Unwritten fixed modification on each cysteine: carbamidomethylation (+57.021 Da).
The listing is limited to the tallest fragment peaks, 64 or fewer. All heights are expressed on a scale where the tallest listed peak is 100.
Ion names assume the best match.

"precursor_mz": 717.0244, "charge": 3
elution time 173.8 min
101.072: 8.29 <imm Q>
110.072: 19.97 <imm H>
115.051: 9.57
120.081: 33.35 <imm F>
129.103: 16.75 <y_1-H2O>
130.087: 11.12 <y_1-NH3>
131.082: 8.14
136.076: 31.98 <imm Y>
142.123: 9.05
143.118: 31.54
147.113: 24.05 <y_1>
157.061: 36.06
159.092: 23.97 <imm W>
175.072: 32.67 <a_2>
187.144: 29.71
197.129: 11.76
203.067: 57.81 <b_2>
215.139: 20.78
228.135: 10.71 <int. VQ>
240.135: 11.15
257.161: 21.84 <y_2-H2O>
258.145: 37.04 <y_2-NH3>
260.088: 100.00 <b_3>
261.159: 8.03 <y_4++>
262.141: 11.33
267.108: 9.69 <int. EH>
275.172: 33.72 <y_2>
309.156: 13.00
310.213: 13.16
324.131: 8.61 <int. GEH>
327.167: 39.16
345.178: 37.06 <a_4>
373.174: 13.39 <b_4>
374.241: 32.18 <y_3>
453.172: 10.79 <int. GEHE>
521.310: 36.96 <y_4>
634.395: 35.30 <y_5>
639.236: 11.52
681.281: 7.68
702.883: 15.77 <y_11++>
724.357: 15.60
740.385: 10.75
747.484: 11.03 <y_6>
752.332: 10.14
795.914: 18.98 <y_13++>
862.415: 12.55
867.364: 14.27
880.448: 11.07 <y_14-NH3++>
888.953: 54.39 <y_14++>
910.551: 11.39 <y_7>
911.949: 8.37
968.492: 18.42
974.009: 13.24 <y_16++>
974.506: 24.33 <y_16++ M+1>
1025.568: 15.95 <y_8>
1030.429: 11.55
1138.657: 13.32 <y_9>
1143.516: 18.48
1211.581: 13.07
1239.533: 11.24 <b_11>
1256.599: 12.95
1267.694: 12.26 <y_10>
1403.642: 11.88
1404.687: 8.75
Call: SDGIWGEHEIDYILFVQK
How sure: 0.99
Close rivals: none close
PTMs: none
Chemical formula: C100H145N23O30
Calculated mass: 2148.0528 Da
Protein's organism: Gallus gallus
Observed mass: 2148.051 Da

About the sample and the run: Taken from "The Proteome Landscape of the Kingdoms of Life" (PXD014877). The sample: organism: Gallus gallus; fraction: high-pH fraction 7. Proteolytic enzyme: trypsin. Spectra were acquired by HCD fragmentation; the instrument was Q Exactive.